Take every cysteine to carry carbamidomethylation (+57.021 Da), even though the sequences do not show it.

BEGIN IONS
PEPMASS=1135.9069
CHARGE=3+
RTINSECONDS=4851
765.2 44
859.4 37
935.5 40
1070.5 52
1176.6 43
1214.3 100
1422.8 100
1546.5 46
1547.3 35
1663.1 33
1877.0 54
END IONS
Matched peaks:
765.2 → y14++
1214.3 → y23++
1546.5 → y29++
1877.0 → b18
Peptide call: DVVM(+15.99)TDTSITEEQAGPGEPAAPFFISKPVVQK with an M+1 precursor
Confidence: 0.55
Measured neutral mass: 3404.699 Da (M+1 peak)

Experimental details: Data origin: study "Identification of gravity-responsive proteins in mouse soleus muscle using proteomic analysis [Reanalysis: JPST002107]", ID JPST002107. The sample analysed here came from Mus musculus. The protein sample was treated with trypsin for digestion. Setup: LTQ Orbitrap Elite, CID. Fragment tolerance: 0.5 m/z.